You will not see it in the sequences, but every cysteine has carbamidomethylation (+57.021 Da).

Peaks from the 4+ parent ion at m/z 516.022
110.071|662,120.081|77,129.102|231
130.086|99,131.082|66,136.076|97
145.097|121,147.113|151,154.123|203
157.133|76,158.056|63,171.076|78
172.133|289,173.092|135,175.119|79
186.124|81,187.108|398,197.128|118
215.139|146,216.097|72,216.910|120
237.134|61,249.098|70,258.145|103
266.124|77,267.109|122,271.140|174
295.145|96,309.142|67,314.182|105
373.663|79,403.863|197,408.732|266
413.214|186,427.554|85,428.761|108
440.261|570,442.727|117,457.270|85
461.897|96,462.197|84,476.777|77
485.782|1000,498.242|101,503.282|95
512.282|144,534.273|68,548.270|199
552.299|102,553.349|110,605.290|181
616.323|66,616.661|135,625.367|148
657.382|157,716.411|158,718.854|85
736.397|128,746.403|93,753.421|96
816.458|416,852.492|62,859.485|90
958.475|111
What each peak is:
mz,ion
110.071,H immonium
187.108,a2
129.102,y1-H2O
548.270,b9 2+
403.863,b10 3+
413.214,y3
605.290,b10 2+
147.113,y1
625.367,y5
512.282,y4
616.661,y15 3+ iso1
736.397,y6-NH3
958.475,b8
258.145,y2-H2O
552.299,y9 2+
130.086,y1-NH3
753.421,y6
718.854,b12 2+
373.663,b6 2+
309.142,b5 2+
616.323,y15 3+
852.492,y7
Putative IDs:
- DVHQHEVIHNVQLVHEK, 99%
Mods: none
Theoretical neutral mass: 2060.0552 Da
Cleavages seen: 11 of 16
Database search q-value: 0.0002
From protein: Allergen (A0A0F7SHC9)
Residues: 140-156
Taxon: Phaffia rhodozyma
Residues whose order the peaks leave open: D1-V2, H3-H5, V7-I8, H15-E16

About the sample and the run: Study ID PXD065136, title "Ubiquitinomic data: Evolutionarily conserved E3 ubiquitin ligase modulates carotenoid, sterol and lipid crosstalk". This one is from Phaffia rhodozyma. Sample details: strain: CBS 6938; material: cells; time: 12 h culture; extract: K-ε-GG ubiquitin remnant peptide enrichment. The proteins had been digested by trypsin. Fragment spectra were generated by HCD and measured on Q Exactive HF-X.